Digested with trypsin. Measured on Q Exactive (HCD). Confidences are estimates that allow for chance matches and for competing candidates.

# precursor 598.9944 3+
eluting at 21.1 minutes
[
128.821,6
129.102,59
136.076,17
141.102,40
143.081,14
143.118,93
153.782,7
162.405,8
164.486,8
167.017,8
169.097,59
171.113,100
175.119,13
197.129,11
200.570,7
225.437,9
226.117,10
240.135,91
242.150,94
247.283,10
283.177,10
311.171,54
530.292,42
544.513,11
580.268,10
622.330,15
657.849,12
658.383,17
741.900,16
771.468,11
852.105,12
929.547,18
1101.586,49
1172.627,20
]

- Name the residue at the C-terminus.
  K = lysine.

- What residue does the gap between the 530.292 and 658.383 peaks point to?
  Delta = 128.091; match: lysine (K) (residue mass 128.095).

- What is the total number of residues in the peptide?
  A total of 20 residues.

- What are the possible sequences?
  AVAAPAAAAGDASLKGPQTK (99%)

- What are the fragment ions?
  {"y1-H2O": 129.102, "internal AP-CO": 141.102, "internal AA": 143.081, "a2": 143.118, "internal AP": 169.097, "b2": 171.113, "internal PQ": 226.117, "internal AAP": 240.135, "b3": 242.150, "internal KGP": 283.177, "internal AAPA": 311.171, "y5": 530.292, "y13^2+": 622.330, "y14^2+": 657.849, "y6": 658.383, "y16^2+": 741.900, "y7": 771.468, "y9": 929.547, "y11": 1101.586, "y12": 1172.627}

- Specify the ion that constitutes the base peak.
  The signal at m/z 171.113 is annotated b2: the first 2 residues (AV), charge 1+.

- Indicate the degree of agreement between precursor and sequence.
  The expected m/z is 598.9951, making the error -1.2 ppm.

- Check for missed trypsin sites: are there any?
  1 in total, after K15.